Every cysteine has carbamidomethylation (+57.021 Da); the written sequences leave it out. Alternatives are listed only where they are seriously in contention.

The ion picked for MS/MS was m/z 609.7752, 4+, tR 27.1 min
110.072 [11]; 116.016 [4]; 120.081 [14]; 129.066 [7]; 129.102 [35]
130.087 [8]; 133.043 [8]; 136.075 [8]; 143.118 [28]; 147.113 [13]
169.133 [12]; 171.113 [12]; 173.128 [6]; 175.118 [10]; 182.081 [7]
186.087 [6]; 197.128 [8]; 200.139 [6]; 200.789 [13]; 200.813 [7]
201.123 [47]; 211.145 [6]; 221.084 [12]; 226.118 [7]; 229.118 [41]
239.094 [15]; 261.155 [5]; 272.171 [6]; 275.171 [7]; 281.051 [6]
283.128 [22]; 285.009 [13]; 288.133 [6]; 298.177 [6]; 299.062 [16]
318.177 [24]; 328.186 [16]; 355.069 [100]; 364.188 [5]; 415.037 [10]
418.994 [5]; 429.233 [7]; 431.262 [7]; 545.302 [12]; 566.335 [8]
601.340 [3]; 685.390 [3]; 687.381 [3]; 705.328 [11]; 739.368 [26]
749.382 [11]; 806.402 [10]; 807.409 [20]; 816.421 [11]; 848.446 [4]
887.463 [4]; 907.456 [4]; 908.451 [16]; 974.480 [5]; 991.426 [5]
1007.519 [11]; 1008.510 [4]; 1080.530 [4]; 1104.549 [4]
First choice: GIANECIENAKGETDECNIGNK
Chance of being right: 0.90
Formula: C96H158N30O40S2 | Mass error: +1.0 ppm | Share of listed intensity explained: 21% | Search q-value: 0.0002 | Source protein: Odorant binding protein 2 precursor (Obp2, A0A8U0WQ64) | Protein positions: 110-131 | Taxon: Apis mellifera | Observed mass: 2435.072 Da | Order not fixed by the main ion series: G1-I2, A3-E16
Fragment assignments: y1-H2O+ (129.102) | y1-NH3+ (130.087) | imm(C(cam)) (133.043) | a2+ (143.118) | y1+ (147.113) | b2+ (171.113) | y2+ (261.155) | y3+ (318.177) | y4+ (431.262) | y5+ (545.302) | y6+ (705.328)

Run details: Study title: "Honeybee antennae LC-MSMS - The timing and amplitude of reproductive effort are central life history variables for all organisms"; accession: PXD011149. The biological material was derived from Apis mellifera. Proteins were subjected to digestion with trypsin. Data acquired on Q Exactive.